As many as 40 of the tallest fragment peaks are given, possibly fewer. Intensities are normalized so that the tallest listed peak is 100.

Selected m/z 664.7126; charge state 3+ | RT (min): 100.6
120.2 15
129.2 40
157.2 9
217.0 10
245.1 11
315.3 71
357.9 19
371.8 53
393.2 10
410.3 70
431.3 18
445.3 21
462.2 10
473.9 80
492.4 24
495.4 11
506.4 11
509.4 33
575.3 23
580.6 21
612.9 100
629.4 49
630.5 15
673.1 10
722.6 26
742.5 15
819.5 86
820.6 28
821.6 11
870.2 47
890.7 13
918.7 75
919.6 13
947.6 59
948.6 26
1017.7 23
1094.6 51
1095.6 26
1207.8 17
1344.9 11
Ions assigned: 462.2 y3, 575.3 y4, 819.5 y6, 410.3 y6^2, 890.7 y7, 947.6 y8, 1094.6 y9, 1207.8 y10, 1344.9 y11, 673.1 y11^2, 870.2 y15^2, 580.6 y15^3, 918.7 y16^2, 612.9 y16^3, 157.2 b2, 393.2 b8^2, 445.3 y3-NH3, 129.2 a2, 1017.7 a10, 722.6 y12^2 or y5, 120.2 immonium F, 820.6 y6 isotope, 948.6 y8 isotope, 1095.6 y9 isotope
First choice: GVPPVVVHLFGAPFITWR (confidence 99%)
Formula: C99H146N24O20
Monoisotopic mass: 1991.1145 Da
Bonds covered: 10 of 17
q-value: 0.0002
Observed mass: 1991.116 Da
Order not fixed by the main ion series: G1-V2, P4-V7, P13-F14, T16-R18

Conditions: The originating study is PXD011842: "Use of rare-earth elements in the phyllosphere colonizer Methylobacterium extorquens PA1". Species sampled: Methylorubrum extorquens PA1. Experimental condition: strain: PA1; material: bacterial cells. The enzyme used for digestion was trypsin. Instrument = Orbitrap Fusion; fragmentation = HCD. Fragment tolerance: 0.5 m/z.